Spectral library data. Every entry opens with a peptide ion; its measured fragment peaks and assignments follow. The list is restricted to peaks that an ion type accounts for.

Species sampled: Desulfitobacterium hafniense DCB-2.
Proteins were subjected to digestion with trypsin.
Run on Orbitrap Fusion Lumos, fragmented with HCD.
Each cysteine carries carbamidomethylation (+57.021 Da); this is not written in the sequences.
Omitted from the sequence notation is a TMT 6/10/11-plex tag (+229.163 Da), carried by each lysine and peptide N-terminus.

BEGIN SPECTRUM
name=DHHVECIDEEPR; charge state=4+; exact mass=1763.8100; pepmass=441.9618
m/z, intensidade (%), atribuição
102.056, 8, imm E
110.072, 41, imm H
133.044, 11, imm C(cam)
136.590, 4, y(2)^2
158.093, 8, y(1)-NH3
175.120, 36, y(1)
209.141, 3, internal-HV-CO
217.083, 4, internal-DE-CO
229.120, 4, internal-VE
237.136, 4, internal-HV
245.078, 4, internal-DE
254.162, 4, y(2)-H2O
255.146, 28, y(2)-NH3
272.071, 3, internal-EC-H2O
272.173, 100, y(2)
275.126, 4, internal-HH
290.082, 4, internal-EC
301.158, 7, b(3)-H2O^2
310.163, 74, b(3)^2
345.199, 30, b(1)
348.169, 3, internal-HVE-H2O
350.692, 4, b(4)-H2O^2
359.698, 28, b(4)^2
366.179, 5, internal-HVE
383.206, 7, y(3)-H2O
389.151, 4, internal-VEC
401.217, 12, y(3)
415.214, 8, b(5)-H2O^2
424.219, 49, b(5)^2
454.264, 13, a(2)
464.249, 6, b(2)-H2O
482.259, 91, b(2)
495.230, 4, b(6)-H2O^2
504.235, 22, b(6)^2
512.249, 13, y(4)-H2O
530.260, 32, y(4)
591.324, 10, a(3)
618.291, 3, b(8)^2
619.319, 38, b(3)
627.276, 4, y(5)-H2O
645.287, 23, y(5)
718.388, 7, b(4)
847.431, 5, b(5)
END SPECTRUM
Confidence in the match: 0.99

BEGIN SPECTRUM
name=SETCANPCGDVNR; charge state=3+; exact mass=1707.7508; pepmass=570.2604
m/z, intensidade (%), atribuição
112.087, 6, imm R-NH3
133.043, 23, imm C(cam)
158.093, 13, y(1)-NH3
175.120, 77, y(1)
186.088, 11, internal-AN
230.097, 13, internal-PC-CO
230.171, 43, whole tag
258.093, 11, internal-PC
272.136, 22, y(2)-NH3
317.204, 16, b(1)
371.205, 18, y(3)-NH3
388.232, 31, y(3)
409.186, 42, y(7)^2
446.248, 46, b(2)
519.302, 14, a(3)
529.282, 52, b(3)-H2O
547.295, 56, b(3)
560.281, 55, y(5)
679.331, 34, a(4)
707.326, 74, b(4)
720.312, 75, y(6)
750.368, 13, a(5)
778.363, 32, b(5)
817.365, 100, y(7)
892.404, 20, b(6)
END SPECTRUM
Confidence in the match: 0.99

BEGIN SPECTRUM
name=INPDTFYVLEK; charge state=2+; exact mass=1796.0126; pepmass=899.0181
m/z, intensidade (%), atribuição
120.081, 3, imm F
136.076, 4, imm Y
213.088, 4, internal-PD
230.171, 100, whole tag
296.125, 4, internal-PDT-H2O
314.136, 8, internal-PDT
315.261, 29, a(1)
343.256, 31, b(1)
376.278, 27, y(1)
412.188, 3, internal-TFY
428.179, 3, internal-NPDT
429.304, 10, a(2)
457.300, 37, b(2)
461.205, 4, internal-PDTF
505.321, 19, y(2)
554.353, 2, b(3)
618.405, 25, y(3)
624.269, 5, internal-PDTFY
669.380, 28, b(4)
717.474, 18, y(4)
723.338, 3, internal-PDTFYV
742.434, 2, a(5)
752.418, 3, b(5)-H2O
770.428, 14, b(5)
880.539, 16, y(5)
889.502, 10, a(6)
917.497, 19, b(6)
1027.607, 10, y(6)
1052.566, 9, a(7)
1080.561, 23, b(7)
1128.656, 14, y(7)
1151.636, 3, a(8)
1179.630, 15, b(8)
1243.683, 4, y(8)
1292.714, 5, b(9)
1340.735, 17, y(9)
1421.756, 4, b(10)
1454.780, 7, y(10)
END SPECTRUM
Confidence in the match: 0.99

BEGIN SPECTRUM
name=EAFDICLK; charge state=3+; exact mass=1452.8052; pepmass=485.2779
m/z, intensidade (%), atribuição
102.055, 31, imm E
120.081, 68, imm F
133.043, 19, imm C(cam)
230.171, 93, whole tag
359.214, 11, b(1)
376.277, 59, y(1)
430.251, 21, b(2)
489.361, 39, y(2)
549.325, 5, a(3)
577.320, 14, b(3)
649.393, 19, y(3)
692.347, 100, b(4)
805.432, 7, b(5)
END SPECTRUM
Confidence in the match: 0.99

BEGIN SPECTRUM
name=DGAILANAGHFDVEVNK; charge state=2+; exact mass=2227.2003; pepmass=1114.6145
m/z, intensidade (%), atribuição
110.072, 15, imm H
195.088, 9, internal-GH
230.171, 89, whole tag
345.199, 27, b(1)
376.278, 42, y(1)
400.163, 5, internal-HFD
402.221, 20, b(2)
445.264, 42, a(3)
473.258, 100, b(3)
473.294, 6, y(2)-NH3
490.321, 30, y(2)
558.348, 21, a(4)
586.343, 83, b(4)
589.390, 28, y(3)
699.427, 55, b(5)
706.365, 11, b(12)^2
706.867, 15, b(12)^2 iso1
718.433, 25, y(4)
742.469, 5, a(6)
770.465, 29, b(6)
817.502, 24, y(5)
856.513, 7, a(7)
884.509, 26, b(7)
932.531, 13, y(6)
955.546, 18, b(8)
1012.568, 25, b(9)
1079.598, 12, y(7)
1080.601, 15, y(7) iso1
1121.632, 6, a(10)
1149.623, 8, b(10)
1150.624, 8, b(10) iso1
1216.664, 6, y(8)
1273.677, 15, y(9)
1344.718, 7, y(10)
1411.722, 5, b(12)
1511.794, 5, y(12)-H2O
END SPECTRUM
Confidence in the match: 0.99

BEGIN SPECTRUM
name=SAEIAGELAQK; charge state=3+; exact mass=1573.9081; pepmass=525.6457
m/z, intensidade (%), atribuição
102.055, 9, imm E
230.171, 100, whole tag
244.159, 4, y(2)-NH3^2
258.110, 5, internal-AGE
376.278, 97, y(1)
388.241, 26, b(2)
487.311, 14, y(2)-NH3
489.290, 4, a(3)
504.337, 42, y(2)
517.285, 42, b(3)
575.375, 41, y(3)
602.375, 5, a(4)
630.369, 38, b(4)
688.460, 8, y(4)
701.407, 24, b(5)
758.429, 32, b(6)
859.477, 12, a(7)
887.472, 46, b(7)
END SPECTRUM
Confidence in the match: 0.99